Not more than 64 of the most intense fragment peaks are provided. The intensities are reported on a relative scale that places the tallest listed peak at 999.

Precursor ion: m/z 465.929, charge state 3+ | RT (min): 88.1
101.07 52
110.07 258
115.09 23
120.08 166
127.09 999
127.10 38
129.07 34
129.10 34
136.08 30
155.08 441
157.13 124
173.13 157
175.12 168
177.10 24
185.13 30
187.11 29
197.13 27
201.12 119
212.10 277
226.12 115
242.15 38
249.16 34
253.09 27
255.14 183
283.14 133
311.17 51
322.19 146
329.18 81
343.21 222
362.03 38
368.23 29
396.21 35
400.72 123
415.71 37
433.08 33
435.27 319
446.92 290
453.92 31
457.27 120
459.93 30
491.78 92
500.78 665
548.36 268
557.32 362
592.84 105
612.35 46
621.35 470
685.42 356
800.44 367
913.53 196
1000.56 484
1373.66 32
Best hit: GPGAISLDHLLFR
ID confidence: 99%
Share of listed intensity explained: 94%
Bond coverage: 12 of 12
Order not shown by the fragments: none
Peak identities: GA-28 internal = 101.07, Imm-H = 110.07, Imm-F = 120.08, a2 = 127.09, GA internal = 129.07, b2 = 155.08, AI-28 internal = 157.13, IS-28 internal = 173.13, y1 = 175.12, AI internal = 185.13, IS internal = 201.12, b3 = 212.10, PGA internal = 226.12, GAI internal = 242.15, DH internal = 253.09, a4 = 255.14, b4 = 283.14, y2 = 322.19, GAIS internal = 329.18, y5^2 = 343.21, y6^2 = 400.72, b9-18^2 = 415.71, y3 = 435.27, y12^3 = 446.92, y7^2 = 457.27, precursor-18^3 = 459.93, y8-18^2 = 491.78, y8^2 = 500.78, y4 = 548.36, y9^2 = 557.32, y10^2 = 592.84, y11-18^2 = 612.35, y11^2 = 621.35, y5 = 685.42, y6 = 800.44, y7 = 913.53, y8 = 1000.56

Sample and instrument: The sample comes from Methylocystis hydrogenophila. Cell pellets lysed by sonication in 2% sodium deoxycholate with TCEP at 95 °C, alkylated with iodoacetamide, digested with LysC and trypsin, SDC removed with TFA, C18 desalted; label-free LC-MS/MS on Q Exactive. Sample details: strain: SC2; material: cells. Peptides were produced with trypsin as the protease. Spectra from Q Exactive.